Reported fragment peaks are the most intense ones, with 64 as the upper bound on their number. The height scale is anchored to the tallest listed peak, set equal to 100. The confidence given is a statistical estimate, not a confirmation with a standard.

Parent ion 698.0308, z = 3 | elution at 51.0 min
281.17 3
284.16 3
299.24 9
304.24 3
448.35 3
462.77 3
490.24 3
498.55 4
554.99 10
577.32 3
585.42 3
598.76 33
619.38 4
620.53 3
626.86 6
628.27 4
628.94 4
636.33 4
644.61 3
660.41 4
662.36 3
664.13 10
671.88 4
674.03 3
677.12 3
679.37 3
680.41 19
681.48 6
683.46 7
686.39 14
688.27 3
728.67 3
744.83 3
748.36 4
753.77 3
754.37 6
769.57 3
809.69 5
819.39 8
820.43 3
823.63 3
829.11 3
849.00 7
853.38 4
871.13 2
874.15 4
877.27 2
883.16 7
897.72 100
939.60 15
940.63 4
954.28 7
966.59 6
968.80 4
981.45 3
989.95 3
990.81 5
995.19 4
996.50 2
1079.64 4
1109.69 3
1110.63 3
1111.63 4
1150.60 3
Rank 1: QGIPPQALHALFAEESVER, 99%
Calculated mass: 2091.0749 Da
Error: -2.1 ppm
Intensity explained: 49%
Taxon: Trypanosoma brucei
Neutral mass: 2091.071 Da
Peak labels:
  299.24 b3
  304.24 y2
  490.24 y4
  554.99 b11-H2O 2+
  598.76 y16 3+
  619.38 y5
  664.13 b13-H2O 2+
  748.36 y6
  819.39 y7
  820.43 y7 M+1
  849.00 y15 2+
  897.72 y16 2+
  966.59 y8
  1079.64 y9
  1150.60 y10

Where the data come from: Sample from Trypanosoma brucei brucei TREU927. Experimental condition: strain: TREU927; material: affinity-purified mitoribosomal small subunit assembly intermediate. Enzyme used for proteolysis: trypsin. MS used: LTQ Orbitrap Elite. Low-resolution MS/MS; allow 0.5 m/z on fragment masses.